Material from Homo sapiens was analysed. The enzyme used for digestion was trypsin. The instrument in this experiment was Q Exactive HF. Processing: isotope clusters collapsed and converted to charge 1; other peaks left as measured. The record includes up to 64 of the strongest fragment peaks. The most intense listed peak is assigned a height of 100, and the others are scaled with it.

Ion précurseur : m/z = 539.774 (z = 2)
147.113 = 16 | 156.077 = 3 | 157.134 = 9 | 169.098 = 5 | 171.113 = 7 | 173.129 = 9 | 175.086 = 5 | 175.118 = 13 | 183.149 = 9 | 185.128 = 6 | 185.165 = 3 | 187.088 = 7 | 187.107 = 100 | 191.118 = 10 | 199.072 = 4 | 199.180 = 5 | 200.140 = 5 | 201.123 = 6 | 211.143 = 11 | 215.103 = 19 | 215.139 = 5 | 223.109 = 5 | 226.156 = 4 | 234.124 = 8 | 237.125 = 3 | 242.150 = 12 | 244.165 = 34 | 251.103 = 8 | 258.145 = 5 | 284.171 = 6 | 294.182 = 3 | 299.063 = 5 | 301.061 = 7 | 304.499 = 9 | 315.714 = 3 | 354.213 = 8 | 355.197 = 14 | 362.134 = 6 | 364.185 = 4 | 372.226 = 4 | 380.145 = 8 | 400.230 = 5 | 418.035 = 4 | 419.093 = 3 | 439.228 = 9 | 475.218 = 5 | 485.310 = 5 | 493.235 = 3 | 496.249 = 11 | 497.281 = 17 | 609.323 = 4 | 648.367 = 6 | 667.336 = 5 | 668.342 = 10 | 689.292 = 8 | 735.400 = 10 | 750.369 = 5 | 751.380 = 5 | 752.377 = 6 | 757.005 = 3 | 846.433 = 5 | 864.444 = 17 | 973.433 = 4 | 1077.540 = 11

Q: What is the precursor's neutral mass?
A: Neutral mass: 1077.533 Da; formula: (m/z − 1.00728) × 2.

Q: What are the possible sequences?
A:
- DVESYLQPK (confidence 99%)

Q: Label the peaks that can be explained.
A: y1 = 147.113 | y2 = 244.165 | y3 = 372.226 | y4 = 485.310 | y5 = 648.367 | y6 = 735.400 | y7 = 864.444 | b2 = 215.103 | y2-H2O = 226.156 | y3-H2O = 354.213 | y3-NH3 = 355.197 | y7-H2O = 846.433 | a2 = 187.107 | int SY-CO = 223.109 | int LQ = 242.150 | int SY = 251.103 | int ESY-H2O = 362.134 | int SYL = 364.185 | int ESY = 380.145

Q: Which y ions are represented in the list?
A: y1, y2, y3, y4, y5, y6 and y7.

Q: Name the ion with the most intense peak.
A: m/z 187.107 is due to a2, that is, the first 2 residues (DV), charge 1+, minus CO.

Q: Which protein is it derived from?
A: PIN2/TERF1-interacting telomerase inhibitor 1 (PINX1, Q96BK5), residues 223 to 231.